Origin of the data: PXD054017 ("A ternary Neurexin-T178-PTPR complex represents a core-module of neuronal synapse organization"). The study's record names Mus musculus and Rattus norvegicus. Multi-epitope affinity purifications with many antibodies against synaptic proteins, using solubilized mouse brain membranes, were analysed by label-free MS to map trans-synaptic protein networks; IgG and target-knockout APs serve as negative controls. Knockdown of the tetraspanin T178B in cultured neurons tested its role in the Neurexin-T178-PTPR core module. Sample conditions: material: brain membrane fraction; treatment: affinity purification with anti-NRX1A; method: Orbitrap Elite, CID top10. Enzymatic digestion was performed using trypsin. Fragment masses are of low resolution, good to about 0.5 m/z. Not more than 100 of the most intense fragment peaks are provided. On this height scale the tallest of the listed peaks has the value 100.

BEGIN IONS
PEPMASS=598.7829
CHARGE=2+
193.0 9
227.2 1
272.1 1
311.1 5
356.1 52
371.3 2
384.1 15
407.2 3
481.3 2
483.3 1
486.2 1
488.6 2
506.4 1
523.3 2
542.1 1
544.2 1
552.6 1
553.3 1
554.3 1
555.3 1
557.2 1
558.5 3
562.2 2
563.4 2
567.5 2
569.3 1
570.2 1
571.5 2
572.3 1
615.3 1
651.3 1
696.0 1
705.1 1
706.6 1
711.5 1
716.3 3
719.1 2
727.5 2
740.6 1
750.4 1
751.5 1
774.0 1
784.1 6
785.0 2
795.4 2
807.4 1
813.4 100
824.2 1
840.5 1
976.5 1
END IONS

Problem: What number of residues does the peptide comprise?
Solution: Residue count: 9.

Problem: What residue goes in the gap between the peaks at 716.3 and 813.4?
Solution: That is a gap of 97.1, so it matches proline (P) (residue mass 97.1).

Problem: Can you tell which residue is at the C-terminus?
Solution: Arginine (R)

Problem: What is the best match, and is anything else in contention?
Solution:
1. [Carbamidomethyl]-YYPTEDVPR (confidence 85%)

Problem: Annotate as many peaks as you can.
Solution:
716.3 y6
813.4 y7
407.2 y7²⁺
384.1 b2
481.3 b3
193.0 a1
356.1 a2

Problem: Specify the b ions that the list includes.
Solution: b2 and b3.

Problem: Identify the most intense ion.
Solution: m/z 813.4: y7, the last 7 residues (PTEDVPR), charge 1+.